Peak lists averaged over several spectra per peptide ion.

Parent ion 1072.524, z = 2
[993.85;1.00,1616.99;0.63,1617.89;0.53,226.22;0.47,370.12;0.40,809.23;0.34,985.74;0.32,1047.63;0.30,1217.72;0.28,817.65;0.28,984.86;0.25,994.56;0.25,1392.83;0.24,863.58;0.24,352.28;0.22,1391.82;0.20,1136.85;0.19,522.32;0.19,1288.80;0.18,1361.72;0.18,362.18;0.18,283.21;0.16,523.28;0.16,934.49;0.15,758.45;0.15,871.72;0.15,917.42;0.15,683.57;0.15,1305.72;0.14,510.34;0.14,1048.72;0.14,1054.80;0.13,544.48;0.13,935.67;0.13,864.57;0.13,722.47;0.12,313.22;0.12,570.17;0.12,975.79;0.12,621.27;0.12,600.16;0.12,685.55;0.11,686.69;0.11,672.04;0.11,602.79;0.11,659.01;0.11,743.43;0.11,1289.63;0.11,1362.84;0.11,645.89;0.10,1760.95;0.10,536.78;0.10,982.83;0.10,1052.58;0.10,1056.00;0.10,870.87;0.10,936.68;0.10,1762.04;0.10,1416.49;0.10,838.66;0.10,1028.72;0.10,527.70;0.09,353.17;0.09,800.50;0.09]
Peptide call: SAPQGSPGASSGILANNIC[Carbamidomethyl]SGAK 0.99
Mods: carbamidomethylation on C19; Molecular formula: C87H146N28O33S; Intensity explained: 40%
Identified fragments: 362.18 = y4 | 510.34 = b6-H2O | 522.32 = y5 | 809.23 = y17^2 | 863.58 = y8 | 864.57 = y8 M+1 | 917.42 = y9-NH3 | 934.49 = y9 | 993.85 = y21^2 | 1047.63 = y10 | 1048.72 = y10 M+1 | 1217.72 = y12 | 1391.82 = y14 | 1616.99 = y17 | 1617.89 = y17 M+1 | 1760.95 = y19 | 1762.04 = y19 M+1

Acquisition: Derived from Zea mays. Frag. method: HCD. MS2 resolution: low (0.5 m/z tolerance).